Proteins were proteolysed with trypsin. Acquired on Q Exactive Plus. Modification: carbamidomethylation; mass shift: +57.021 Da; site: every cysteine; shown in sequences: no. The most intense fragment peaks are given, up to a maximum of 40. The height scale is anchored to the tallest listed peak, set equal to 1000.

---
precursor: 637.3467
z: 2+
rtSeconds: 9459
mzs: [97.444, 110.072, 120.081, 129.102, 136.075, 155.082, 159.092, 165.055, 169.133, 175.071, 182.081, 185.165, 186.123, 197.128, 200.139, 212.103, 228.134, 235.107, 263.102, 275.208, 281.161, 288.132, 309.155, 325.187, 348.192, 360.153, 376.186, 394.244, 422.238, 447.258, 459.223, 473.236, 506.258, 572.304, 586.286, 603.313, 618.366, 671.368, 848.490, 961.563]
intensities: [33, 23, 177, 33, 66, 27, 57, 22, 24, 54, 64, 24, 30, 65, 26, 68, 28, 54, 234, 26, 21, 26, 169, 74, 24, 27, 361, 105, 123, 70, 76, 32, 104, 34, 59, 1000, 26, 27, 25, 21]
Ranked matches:
1. FDLVPVPPNLY, confident, 98%
Mods: none
Elemental formula: C63H92N12O16
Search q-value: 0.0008
Protein's organism: Bos taurus
Precursor neutral mass: 1272.679 Da
What each peak is: 182.081 y1, 506.258 y4, 603.313 y5, 263.102 b2, 376.186 b3, 572.304 b5, 671.368 b6, 586.286 y5-NH3, 235.107 a2, 348.192 a3, 169.133 internal VP-CO, 197.128 internal VP, 200.139 internal NL-CO, 212.103 internal PN, 228.134 internal NL, 309.155 internal PPN, 325.187 internal PNL, 422.238 internal PPNL, 120.081 imm(F), 136.075 imm(Y)